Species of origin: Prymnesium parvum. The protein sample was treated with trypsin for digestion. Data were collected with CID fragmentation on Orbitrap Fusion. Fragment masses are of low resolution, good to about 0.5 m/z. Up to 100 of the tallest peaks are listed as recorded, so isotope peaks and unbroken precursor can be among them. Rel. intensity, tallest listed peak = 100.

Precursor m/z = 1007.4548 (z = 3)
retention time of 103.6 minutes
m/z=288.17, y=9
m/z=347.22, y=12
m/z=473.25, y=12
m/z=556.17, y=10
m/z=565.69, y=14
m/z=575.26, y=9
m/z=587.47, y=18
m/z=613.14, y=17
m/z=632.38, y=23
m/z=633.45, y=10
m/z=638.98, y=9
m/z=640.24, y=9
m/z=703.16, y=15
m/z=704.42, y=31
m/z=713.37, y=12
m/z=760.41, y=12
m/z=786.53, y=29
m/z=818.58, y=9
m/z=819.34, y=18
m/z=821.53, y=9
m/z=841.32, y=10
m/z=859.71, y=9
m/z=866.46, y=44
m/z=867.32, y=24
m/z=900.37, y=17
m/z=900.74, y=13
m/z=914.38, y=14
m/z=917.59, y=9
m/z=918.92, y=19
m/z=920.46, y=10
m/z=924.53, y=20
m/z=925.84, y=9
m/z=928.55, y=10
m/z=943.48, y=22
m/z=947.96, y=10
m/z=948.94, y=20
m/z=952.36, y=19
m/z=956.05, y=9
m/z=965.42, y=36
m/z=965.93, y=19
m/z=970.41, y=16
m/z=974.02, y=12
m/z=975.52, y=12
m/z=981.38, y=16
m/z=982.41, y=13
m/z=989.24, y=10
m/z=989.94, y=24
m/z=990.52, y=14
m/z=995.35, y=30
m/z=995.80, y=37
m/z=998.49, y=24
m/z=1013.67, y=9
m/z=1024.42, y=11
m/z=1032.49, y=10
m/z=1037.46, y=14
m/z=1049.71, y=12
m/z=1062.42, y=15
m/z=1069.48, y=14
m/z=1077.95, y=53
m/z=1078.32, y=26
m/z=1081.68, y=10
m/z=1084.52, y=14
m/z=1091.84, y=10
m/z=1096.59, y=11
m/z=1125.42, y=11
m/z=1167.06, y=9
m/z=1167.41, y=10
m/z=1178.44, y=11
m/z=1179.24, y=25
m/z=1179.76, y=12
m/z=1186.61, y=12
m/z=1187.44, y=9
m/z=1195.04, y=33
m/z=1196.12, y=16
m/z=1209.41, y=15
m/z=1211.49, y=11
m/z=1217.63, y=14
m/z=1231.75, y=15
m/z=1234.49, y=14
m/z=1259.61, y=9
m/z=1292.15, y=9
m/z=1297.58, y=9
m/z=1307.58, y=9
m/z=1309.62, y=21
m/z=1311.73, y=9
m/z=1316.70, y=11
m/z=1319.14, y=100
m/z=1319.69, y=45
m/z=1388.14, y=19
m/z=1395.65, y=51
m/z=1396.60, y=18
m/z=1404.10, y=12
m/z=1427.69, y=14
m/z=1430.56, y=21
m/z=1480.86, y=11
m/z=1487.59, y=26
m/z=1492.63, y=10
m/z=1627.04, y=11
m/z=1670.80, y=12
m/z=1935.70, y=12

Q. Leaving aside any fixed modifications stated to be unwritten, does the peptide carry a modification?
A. Yes. What should be reported: carbamidomethylation on C19 and carbamidomethylation on C24.

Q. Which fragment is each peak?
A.
  473.25 y4
  704.42 y6
  924.53 y8
  1037.46 y9
  1395.65 y12
  920.46 y16^2
  956.05 y17^2
  1078.32 y19^2
  347.22 b4
  632.38 b7
  866.46 b9
  1013.67 b10
  1309.62 b13
  1388.14 b26^2
  867.32 b9 M+1
  1396.60 y12 M+1

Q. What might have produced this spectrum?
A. AFAGEGVAYFPAQSNDPTC(+57.02)LGYAC(+57.02)NIAR - 99%

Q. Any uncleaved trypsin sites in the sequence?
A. The peptide contains none.

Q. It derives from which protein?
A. Thymus-specific serine protease (AB1Y20_002044, A0AB34JA10), residues 271 to 298.